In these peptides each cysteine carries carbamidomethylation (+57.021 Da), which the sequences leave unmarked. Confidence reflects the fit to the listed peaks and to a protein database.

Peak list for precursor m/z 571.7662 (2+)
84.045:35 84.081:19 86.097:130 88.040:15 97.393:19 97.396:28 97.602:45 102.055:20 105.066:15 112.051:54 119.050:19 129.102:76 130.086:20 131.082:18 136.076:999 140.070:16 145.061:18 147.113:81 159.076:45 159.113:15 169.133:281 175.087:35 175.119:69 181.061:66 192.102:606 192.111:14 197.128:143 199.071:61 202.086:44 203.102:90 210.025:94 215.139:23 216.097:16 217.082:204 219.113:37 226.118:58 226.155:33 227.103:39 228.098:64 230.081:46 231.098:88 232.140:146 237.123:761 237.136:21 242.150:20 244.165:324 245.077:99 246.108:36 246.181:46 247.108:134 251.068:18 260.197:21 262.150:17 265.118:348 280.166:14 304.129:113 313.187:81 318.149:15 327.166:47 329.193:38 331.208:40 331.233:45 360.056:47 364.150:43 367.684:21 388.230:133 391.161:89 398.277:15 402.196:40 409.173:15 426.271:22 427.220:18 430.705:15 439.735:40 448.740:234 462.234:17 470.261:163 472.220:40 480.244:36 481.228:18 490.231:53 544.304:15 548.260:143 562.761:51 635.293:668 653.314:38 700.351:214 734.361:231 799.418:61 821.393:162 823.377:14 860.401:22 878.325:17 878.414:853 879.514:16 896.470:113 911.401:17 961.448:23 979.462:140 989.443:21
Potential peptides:
1. YTGSVSCGVGR - 99%
PTMs: only the fixed ones
Elemental formula: C46H75N15O17S
Mass error: -0.7 ppm
Explained intensity: 55%
Species: Porites lobata
Neutral mass: 1141.518 Da
Order not fixed by the main ion series: none
Ions assigned: int TG-CO 131.08; imm(Y) 136.08; int GS 145.06; int TG 159.08; y1 175.12; int TGS-H2O 228.10; y2 232.14; a2 237.12; int TGS 246.11; b2-H2O 247.11; b2 265.12; b3-H2O 304.13; y6 2+ 318.15; y3 331.21; y7 2+ 367.68; y4 388.23; b4-H2O 391.16; y8-H2O 2+ 402.20; b4 409.17; y9-H2O 2+ 430.71; y10-H2O 2+ 481.23; y10 2+ 490.23; y5 548.26; p-H2O 2+ 562.76; y6 635.29; y7 734.36; y8 821.39; y9-H2O 860.40; y9 878.41; b9 911.40; y10-H2O 961.45; y10 979.46
Likely interfering peptide: DEPVTEPEPK/2 at m/z 570.77, with y1 147.11; y2 244.17; b2 245.08; y4 470.26; y6 700.35; y7 799.42; y8 896.47

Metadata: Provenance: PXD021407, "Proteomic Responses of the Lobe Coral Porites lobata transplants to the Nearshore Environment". The sample originates from Porites lobata. The sample: material: coral fragment; extract: host S9 post-mitochondrial protein fraction, tryptic digest. Digestion was done with trypsin. How were the spectra acquired? On Q Exactive, using HCD.